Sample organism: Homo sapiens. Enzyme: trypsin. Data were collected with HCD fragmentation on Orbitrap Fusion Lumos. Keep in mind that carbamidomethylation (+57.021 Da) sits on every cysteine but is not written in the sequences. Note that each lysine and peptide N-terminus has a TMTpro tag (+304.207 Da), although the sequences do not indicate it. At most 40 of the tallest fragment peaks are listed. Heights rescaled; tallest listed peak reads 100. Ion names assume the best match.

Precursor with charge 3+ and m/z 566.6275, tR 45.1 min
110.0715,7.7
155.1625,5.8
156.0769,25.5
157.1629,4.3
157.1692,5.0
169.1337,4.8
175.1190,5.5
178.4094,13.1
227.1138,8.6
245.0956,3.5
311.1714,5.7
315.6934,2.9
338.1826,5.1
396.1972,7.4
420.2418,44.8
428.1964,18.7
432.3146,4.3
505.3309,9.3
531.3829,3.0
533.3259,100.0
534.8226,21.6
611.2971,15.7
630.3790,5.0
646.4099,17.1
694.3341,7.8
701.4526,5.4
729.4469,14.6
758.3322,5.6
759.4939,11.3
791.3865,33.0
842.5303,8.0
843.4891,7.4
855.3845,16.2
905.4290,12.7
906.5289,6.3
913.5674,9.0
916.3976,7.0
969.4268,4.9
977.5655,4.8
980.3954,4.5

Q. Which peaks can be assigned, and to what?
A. 175.1190 = y1 | 338.1826 = y2 | 611.2971 = y4 | 758.3322 = y5 | 855.3845 = y6 | 428.1964 = y6++ | 969.4268 = y7 | 420.2418 = b1 | 533.3259 = b2 | 630.3790 = b3 | 729.4469 = b4 | 843.4891 = b5 | 694.3341 = y5-CH4SO | 791.3865 = y6-CH4SO | 396.1972 = y6-CH4SO++ | 905.4290 = y7-CH4SO | 505.3309 = a2 | 701.4526 = a4 | 245.0956 = internal-PM[Oxidation] | 311.1714 = internal-PVN

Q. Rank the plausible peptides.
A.
1. DIPVNPM[Oxidation]CIYR, 99%

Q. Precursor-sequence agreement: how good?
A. Referenced to the computed m/z of 566.6273, the error is +0.3 ppm.

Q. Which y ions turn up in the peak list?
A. y1, y2, y4, y5, y6 and y7.